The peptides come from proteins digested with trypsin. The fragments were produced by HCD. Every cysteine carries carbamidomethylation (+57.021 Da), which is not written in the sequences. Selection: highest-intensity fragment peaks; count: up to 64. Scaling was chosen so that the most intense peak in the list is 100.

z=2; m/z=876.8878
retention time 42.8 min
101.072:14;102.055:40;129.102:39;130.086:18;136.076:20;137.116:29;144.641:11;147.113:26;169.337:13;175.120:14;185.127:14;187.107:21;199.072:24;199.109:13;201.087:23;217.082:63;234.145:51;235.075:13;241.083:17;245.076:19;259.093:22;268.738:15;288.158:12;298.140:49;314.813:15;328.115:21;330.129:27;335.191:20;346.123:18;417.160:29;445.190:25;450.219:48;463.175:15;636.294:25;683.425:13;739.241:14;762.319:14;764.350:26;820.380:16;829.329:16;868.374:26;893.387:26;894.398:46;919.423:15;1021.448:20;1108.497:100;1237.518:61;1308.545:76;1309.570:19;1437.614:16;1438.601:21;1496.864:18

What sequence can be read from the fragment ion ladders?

The 2+ precursor at m/z 876.8878 corresponds to a neutral mass of 1751.761 Da.

The y series is read from the C-terminus and starts from water plus a proton (19.018):
y1 147.113: +128.095 = K
y2 234.145: +87.032 = S
y3 335.191: +101.046 = T
y4 450.219: +115.028 = D
y5 636.294: +186.075 = W
y6 764.350: +128.056 = Q
y7 893.387: +129.037 = a mass that would fit E
y8 1021.448: +128.061 = Q
y9 1108.497: +87.049 = S
y 1437.614: +329.117 = an unresolved gap
Taking the last y ion from MH+ leaves 315.15 = an unresolved gap

b series, N-terminal end first, starting from the mass of a proton (1.007):
b2 187.107: +186.100 = possibly S + V
b4 445.190: +258.083 = a mass that would fit E + E

From b 187.107, y 1437.614 and the neutral mass: 129.05 = E
From b 445.190, y 1437.614 and the neutral mass: 129.03 = E
From b 445.190, y 1108.497 and the neutral mass: 200.09 = possibly A + E

From these steps alone: [gap 186.100]EE[gap 200.09]SQ[gap 129.037]QWDTSK.

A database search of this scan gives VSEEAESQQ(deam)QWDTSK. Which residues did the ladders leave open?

The gap of 186.100 is VS, calculated 186.100.
The gap of 200.09 is AE, calculated 200.080.
The gap of 129.037 is Q(deam), calculated 129.043.
The peptide's calculated mass is 1751.749 Da.

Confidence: fairly high
Runners-up: VSEEAESQ(deam)QQWDTSK - very low
Assigned peaks for the first candidate:
147.113 y1
234.145 y2
335.191 y3
450.219 y4
636.294 y5
764.350 y6
893.387 y7
1021.448 y8
1108.497 y9
1237.518 y10
1308.545 y11
1437.614 y12
187.107 b2
445.190 b4
129.102 y1-H2O
130.086 y1-NH3
298.140 b3-H2O
288.158 a3
868.374 p-NH3++
199.072 internal-SE-H2O
201.087 internal-EA
217.082 internal-SE
259.093 internal-EE
328.115 internal-SEE-H2O
330.129 internal-EEA
346.123 internal-SEE
417.160 internal-SEEA
101.072 immonium Q
102.055 immonium E